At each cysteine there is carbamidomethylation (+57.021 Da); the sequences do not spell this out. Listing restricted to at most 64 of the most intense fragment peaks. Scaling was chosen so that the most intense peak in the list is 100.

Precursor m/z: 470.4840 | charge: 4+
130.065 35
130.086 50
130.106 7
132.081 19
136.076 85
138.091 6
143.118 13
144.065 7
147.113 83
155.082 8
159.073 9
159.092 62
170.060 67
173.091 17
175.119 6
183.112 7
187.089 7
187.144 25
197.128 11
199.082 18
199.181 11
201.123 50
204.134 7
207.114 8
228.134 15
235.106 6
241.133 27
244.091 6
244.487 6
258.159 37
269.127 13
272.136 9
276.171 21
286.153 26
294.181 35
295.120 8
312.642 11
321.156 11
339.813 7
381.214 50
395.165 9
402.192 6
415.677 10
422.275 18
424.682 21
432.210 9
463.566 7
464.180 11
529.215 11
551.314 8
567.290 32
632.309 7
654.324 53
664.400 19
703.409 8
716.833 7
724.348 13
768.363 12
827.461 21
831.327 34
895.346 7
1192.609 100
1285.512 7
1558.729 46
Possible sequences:
1. WVQDGTGGNHYIEFKK, probability 0.85
Calculated mass: 1877.9060 Da
Precursor error: +0.5 ppm
Cleavages seen: 7 of 15
Source protein: Uncharacterized protein (SAMN05444388_108177, A0A1M5RL74)
Taxon: Flavobacterium johnsoniae
Neutral mass: 1877.907 Da
Annotated peaks: 130.086 is y1-17, 136.076 is Y immonium, 147.113 is y1, 159.092 is W immonium, 258.159 is a2, 286.153 is b2, 422.275 is y3, 551.314 is y4, 664.400 is y5, 724.348 is y13-18^2+, 827.461 is y6, 1192.609 is y10

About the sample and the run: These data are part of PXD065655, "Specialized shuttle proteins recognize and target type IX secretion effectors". Sample origin: Flavobacterium johnsoniae. Experimental condition: strain: CJ1827 (streptomycin-resistant derivative of ATCC 17061); material: cell lysate; medium: Casitone Yeast Extract (CYE); extract: anti-GFP co-immunoprecipitation after DSSO cross-linking. The peptides result from digestion with trypsin. What were the spectra measured on? Q Exactive Plus. Where isotope peaks gave a fragment's charge, it was converted to its singly charged m/z.